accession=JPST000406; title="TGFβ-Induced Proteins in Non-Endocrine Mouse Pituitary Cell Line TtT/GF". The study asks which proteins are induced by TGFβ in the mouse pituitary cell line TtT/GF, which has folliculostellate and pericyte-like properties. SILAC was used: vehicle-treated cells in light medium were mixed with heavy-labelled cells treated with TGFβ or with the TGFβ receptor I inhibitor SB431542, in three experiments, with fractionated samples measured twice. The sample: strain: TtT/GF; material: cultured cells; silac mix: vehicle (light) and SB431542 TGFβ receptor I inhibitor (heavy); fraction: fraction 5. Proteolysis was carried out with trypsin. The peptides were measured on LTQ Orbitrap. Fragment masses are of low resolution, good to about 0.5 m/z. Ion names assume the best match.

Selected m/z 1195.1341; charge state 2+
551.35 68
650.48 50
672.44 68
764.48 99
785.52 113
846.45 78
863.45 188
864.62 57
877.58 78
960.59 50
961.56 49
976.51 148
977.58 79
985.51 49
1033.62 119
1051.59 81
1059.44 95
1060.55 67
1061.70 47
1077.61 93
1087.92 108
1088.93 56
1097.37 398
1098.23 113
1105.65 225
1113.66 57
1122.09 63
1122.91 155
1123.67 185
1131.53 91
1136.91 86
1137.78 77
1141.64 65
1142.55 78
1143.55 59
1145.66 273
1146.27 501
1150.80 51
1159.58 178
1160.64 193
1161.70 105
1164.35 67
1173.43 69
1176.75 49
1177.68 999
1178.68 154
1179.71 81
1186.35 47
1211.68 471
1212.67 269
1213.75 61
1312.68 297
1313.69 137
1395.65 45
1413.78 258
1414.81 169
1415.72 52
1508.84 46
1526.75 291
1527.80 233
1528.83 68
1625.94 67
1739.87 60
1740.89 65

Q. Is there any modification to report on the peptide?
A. Negative.

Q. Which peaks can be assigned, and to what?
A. y6 (672.44), y7 (785.52), y9 (985.51), y11 (1211.68), y12 (1312.68), y13 (1413.78), y14 (1526.75), y15 (1625.94), y16 (1739.87), y21 2+ (1097.37), y22 2+ (1145.66), b7 (650.48), b8 (764.48), b9 (863.45), b10 (976.51), b11 (1077.61), b12 (1178.68), b22 2+ (1122.09), y13-H2O (1395.65), y14-H2O (1508.84), b9-NH3 (846.45), b12-H2O (1160.64), precursor-H2O 2+ (1186.35), b9 isotope (864.62), b10 isotope (977.58), b12-H2O isotope (1161.70), b12 isotope (1179.71), y11 isotope (1212.67), y12 isotope (1313.69), y13 isotope (1414.81), y14 isotope (1527.80), y16 isotope (1740.89)

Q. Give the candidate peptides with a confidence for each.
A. VPPGGLENVLTTPETVLTGHTEK
ID confidence: high
Runners-up: none

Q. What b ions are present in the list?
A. b7, b8, b9, b10, b11, b12 and b22.

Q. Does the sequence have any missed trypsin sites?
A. None present.